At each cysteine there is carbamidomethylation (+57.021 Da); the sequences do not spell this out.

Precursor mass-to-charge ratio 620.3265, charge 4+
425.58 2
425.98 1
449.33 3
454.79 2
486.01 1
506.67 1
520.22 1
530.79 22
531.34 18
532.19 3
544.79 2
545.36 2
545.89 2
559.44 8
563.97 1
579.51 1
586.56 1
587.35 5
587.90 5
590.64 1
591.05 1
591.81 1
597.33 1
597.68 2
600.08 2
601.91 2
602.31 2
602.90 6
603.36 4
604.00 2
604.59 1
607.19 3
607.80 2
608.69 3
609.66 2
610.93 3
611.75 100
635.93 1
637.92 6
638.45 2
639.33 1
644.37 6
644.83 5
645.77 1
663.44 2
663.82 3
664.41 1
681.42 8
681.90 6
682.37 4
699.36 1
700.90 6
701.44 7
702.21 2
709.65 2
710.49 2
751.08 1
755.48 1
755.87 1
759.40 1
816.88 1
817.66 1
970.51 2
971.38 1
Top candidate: VPIICTGNDFSTLYAPLIRDGR (90%)
Formula: C110H176N30O33S; Explained intensity: 18%; Backbone bonds with an ion: 4 of 21; Neutral mass: 2477.277 Da; Stretches of unproven order: V1-D9, T12-L13, Y14-R22
Ions assigned:
530.79 → y9 2+
637.92 → y11 2+
681.42 → y12 2+
970.51 → b9
559.44 → b10 2+
602.90 → b11 2+
971.38 → b9 13C

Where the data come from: organism=Arabidopsis thaliana. Experimental condition: strain: Col-0; material: seedlings; time: 12 days growth; extract: Strep-Tactin affinity purification of TST-AGO1 complexes. The peptides come from proteins digested with trypsin. Note that the data were acquired on Orbitrap Fusion with CID fragmentation. Fragment masses are of low resolution, good to about 0.5 m/z.